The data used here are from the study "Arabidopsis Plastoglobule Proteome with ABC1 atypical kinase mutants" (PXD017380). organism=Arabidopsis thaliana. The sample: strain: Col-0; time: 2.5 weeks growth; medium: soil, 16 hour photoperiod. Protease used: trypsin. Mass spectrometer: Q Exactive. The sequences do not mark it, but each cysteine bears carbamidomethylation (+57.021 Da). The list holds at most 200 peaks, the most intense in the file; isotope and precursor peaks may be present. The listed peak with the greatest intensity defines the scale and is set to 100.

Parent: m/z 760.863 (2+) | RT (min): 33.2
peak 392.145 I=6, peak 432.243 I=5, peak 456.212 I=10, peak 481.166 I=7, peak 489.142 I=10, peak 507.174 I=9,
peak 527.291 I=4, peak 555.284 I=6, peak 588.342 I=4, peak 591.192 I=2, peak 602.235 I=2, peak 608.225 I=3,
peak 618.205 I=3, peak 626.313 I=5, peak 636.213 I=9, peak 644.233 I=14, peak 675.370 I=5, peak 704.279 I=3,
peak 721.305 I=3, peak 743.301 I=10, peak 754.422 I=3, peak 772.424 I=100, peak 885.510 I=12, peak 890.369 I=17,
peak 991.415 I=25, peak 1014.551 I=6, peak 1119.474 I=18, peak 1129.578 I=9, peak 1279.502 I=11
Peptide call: FDEDEIPSGVDVAK - 0.99
Elemental formula: C66H101N15O26 | Calculated monoisotopic mass: 1519.7042 Da | Explained intensity: 58% | Cleavages seen: 7 of 13 | Protein match: Plastocyanin major isoform, chloroplastic (DRT112, P42699) | Position in protein: 109-122 | Precursor neutral mass: 1519.711 Da | Stretches of unproven order: F1-E3, G9-V10, D11-K14
Peak annotations:
- b3, 392.145
- y4, 432.243
- int PSGVD, 456.212
- b4, 507.174
- y6, 588.342
- a5, 608.225
- b5-H2O, 618.205
- b5, 636.213
- y7, 675.370
- y8-H2O, 754.422
- y8, 772.424
- y9, 885.510
- y10, 1014.551
- y11, 1129.578